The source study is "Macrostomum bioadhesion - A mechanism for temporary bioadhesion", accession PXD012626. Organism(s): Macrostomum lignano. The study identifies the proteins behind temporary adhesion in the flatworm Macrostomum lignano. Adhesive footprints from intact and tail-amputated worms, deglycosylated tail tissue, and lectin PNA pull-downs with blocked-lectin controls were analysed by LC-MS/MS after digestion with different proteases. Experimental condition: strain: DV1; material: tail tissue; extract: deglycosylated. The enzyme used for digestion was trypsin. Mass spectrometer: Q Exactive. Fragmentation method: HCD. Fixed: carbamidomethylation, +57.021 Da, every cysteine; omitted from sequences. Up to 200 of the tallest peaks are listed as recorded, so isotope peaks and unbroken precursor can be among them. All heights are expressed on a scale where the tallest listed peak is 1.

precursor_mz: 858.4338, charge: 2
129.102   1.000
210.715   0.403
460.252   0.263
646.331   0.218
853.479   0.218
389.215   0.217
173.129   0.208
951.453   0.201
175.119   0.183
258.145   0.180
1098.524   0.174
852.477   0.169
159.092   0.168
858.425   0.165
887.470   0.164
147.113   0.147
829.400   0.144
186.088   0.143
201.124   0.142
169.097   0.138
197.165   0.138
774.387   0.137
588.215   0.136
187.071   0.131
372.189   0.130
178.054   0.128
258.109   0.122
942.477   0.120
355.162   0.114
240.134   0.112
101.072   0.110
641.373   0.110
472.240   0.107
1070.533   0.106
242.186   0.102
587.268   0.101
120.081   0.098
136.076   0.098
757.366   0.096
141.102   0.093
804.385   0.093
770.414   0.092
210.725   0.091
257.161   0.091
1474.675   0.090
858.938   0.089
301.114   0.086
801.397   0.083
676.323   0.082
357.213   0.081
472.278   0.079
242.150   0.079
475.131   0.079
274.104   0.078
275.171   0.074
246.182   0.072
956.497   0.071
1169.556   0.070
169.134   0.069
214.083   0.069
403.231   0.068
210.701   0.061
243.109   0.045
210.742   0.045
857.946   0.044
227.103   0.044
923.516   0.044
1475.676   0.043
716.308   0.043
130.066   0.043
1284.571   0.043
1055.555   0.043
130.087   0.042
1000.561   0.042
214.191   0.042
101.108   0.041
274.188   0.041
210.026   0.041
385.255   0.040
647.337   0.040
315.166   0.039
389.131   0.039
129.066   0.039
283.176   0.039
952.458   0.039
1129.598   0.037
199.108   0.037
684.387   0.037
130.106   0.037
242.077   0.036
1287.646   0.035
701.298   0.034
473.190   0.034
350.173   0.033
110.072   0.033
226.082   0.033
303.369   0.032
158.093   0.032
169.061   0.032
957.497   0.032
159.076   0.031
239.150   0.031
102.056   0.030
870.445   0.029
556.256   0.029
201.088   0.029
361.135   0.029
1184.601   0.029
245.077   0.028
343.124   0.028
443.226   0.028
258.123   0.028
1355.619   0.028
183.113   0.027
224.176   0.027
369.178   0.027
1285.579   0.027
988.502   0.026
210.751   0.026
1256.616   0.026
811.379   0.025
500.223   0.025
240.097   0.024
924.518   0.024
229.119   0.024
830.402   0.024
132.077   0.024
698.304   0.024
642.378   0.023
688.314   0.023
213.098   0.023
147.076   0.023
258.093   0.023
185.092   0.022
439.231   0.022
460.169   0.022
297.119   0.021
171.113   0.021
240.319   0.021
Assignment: KIDDDEIIQWANQK
ID confidence: near certain
Molecular formula: C75H118N20O26 | Monoisotopic mass: 1714.8526 Da | Intensity explained: 42% | Cleavages seen: 12 of 13 | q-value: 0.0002
Marked peaks: 129.102: y1-H2O | 460.252: y4 | 646.331: y5 | 389.215: y3 | 258.145: y2-NH3 | 159.092: W immonium | 887.470: y7 | 147.113: y1 | 829.400: b7 | 774.387: y6 | 372.189: y3-NH3 | 942.477: b8 | 101.072: Q immonium | 472.240: b4 | 1070.533: b9 | 242.186: b2 | 587.268: b5 | 757.366: y6-NH3 | 257.161: y2-H2O | 1474.675: y12 | 801.397: a7 | 357.213: b3 | 475.131: int DDDE | 275.171: y2 | 1475.676: y12 M+1 | 716.308: b6 | 130.087: y1-NH3 | 1000.561: y8 | 214.191: a2 | 101.108: a1 | 647.337: y5 M+1 | 1129.598: y9 | 130.106: y1-H2O M+1 | 473.190: int DDEI | 102.056: E immonium | 870.445: y7-NH3 | 443.226: y4-NH3 | 224.176: b2-H2O | 1256.616: b10 | 811.379: b7-H2O | 500.223: int QWAN | 830.402: b7 M+1 | 698.304: b6-H2O | 688.314: a6